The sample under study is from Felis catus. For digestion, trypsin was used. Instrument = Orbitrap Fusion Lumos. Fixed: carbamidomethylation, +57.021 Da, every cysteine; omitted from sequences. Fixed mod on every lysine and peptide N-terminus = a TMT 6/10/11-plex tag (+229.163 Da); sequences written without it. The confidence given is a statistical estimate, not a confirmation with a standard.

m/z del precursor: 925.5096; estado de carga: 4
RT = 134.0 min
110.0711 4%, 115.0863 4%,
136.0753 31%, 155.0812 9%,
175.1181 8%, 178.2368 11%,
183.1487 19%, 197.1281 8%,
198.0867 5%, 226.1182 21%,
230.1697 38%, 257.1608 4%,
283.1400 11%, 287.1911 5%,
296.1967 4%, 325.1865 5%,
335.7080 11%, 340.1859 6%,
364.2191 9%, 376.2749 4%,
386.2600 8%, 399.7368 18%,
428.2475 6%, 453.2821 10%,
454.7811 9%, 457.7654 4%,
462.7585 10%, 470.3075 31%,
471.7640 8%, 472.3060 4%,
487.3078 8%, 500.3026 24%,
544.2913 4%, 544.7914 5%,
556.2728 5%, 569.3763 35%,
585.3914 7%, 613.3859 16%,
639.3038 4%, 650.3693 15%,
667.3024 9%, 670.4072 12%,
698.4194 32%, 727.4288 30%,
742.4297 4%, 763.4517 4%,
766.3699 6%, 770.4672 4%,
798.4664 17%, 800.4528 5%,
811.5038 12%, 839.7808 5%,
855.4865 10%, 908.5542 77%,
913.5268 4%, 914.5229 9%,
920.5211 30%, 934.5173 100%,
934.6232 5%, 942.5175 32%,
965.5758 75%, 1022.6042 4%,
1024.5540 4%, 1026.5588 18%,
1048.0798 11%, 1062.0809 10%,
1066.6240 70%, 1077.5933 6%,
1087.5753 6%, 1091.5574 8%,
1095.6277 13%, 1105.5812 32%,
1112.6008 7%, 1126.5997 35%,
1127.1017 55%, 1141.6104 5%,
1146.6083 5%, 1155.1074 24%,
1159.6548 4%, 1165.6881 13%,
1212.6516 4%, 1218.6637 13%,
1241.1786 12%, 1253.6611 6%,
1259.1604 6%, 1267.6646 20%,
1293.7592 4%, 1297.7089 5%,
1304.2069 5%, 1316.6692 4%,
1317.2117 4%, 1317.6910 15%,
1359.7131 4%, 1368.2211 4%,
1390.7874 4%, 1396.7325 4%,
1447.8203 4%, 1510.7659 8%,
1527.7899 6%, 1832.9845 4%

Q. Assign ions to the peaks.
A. 175.12 y1 +R, 470.31 y4 +PVV, 569.38 y5 +V, 698.42 y6 +E, 811.50 y7 +I, 908.55 y8 +P, 454.78 y8(2+), 965.58 y9 +G, 1066.62 y10 +T, 1165.69 y11 +V, 1293.76 y12 +Q, 1447.82 y14 +GP, 1159.65 y20(2+), 1241.18 y21(2+) +Y, 1297.71 y22(2+) +I, 287.19 b1 +G, 386.26 b2 +V, 500.30 b3 +N, 613.39 b4 +I, 670.41 b5 +G, 727.43 b6 +G, 798.47 b7 +A, 855.49 b8 +G, 942.52 b9 +S, 1105.58 b10 +Y, 1218.66 b11 +I, 1510.77 b13 +YE, 934.52 b14(2+) +K, 1026.56 b16(2+) +PS, 1062.08 b17(2+) +A, 1126.60 b18(2+) +E, 1155.11 b19(2+) +G, 1267.66 b21(2+) +PQ, 1317.21 b22(2+) +V, 257.16 y2-NH3, 453.28 y4-NH3, 1087.58 b10-H2O, 1259.16 b21-NH3(2+), 472.31 a3, 585.39 a4, 770.47 a7, 914.52 a9, 1077.59 a10, 155.08 GP internal, 197.13 VP internal, 226.12 PQ internal, 283.14 GPQ internal, 296.20 VPV internal, 325.19 PQV internal, 340.19 PIE internal, 487.31 EK internal, 650.37 YEK internal, 763.45 IYEK internal, 136.08 imm. Y, 230.17 tag ion, 1127.10 b18(2+) iso1

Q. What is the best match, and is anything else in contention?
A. GVNIGGAGSYIYEKPSAEGPQVTGPIEVPVVR (prob. 0.99)